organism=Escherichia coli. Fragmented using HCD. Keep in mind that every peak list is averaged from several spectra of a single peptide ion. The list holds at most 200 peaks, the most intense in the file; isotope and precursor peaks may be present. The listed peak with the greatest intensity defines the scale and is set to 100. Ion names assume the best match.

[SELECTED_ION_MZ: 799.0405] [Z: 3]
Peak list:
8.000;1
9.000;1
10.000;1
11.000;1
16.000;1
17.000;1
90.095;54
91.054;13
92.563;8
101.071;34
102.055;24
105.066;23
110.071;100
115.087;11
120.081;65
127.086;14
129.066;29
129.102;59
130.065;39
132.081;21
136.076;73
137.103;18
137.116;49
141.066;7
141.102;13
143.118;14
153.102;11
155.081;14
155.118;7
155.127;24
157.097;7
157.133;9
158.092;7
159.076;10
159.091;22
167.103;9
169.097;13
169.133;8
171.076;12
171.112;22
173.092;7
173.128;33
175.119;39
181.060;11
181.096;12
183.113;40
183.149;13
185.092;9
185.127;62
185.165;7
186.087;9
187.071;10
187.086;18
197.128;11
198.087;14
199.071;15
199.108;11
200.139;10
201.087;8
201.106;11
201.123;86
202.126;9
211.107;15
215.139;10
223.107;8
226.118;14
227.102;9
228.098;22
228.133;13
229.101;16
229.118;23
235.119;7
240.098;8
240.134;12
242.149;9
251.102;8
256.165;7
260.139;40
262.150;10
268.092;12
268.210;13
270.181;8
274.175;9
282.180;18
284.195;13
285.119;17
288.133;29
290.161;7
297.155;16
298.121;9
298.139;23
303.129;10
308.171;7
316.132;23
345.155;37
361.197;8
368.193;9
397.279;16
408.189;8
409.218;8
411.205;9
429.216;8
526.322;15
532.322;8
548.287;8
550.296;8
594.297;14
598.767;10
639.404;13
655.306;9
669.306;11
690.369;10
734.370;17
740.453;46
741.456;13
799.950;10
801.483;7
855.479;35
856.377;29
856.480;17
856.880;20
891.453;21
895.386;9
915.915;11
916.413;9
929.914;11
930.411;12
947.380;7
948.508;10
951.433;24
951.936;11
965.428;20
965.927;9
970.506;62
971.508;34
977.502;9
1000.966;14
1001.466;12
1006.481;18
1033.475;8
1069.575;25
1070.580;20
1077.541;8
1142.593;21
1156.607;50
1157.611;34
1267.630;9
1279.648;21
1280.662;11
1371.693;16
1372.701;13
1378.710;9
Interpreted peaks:
* 101.071 = immonium Q
* 102.055 = immonium E
* 136.076 = immonium Y
* 185.127 = y_1
* 284.195 = y_2
* 397.279 = y_3
* 526.322 = y_4
* 639.404 = y_5
* 740.453 = y_6
* 741.456 = y_6 M+1
* 855.479 = y_7
* 856.480 = y_7 M+1
* 970.506 = y_8
* 971.508 = y_8 M+1
* 1069.575 = y_9
* 1070.580 = y_9 M+1
* 1156.607 = y_10
* 1157.611 = y_10 M+1
* 1267.630 = y_11-NH3
* 1371.693 = y_12
* 1372.701 = y_12 M+1
Call: NDC(+57.02)YSREVSQSVDDTIELVR(+10.01) (prob. 0.99)
Modifications: carbamidomethylation on C3 and a heavy SILAC label on R20
Chemical formula: C91[13C]6H157N25[15N]4O39S
Monoisotopic mass: 2394.0997 Da
Share of listed intensity explained: 23%
Taxon: Escherichia coli
Order taken from the database: N1-V8, S9-Q10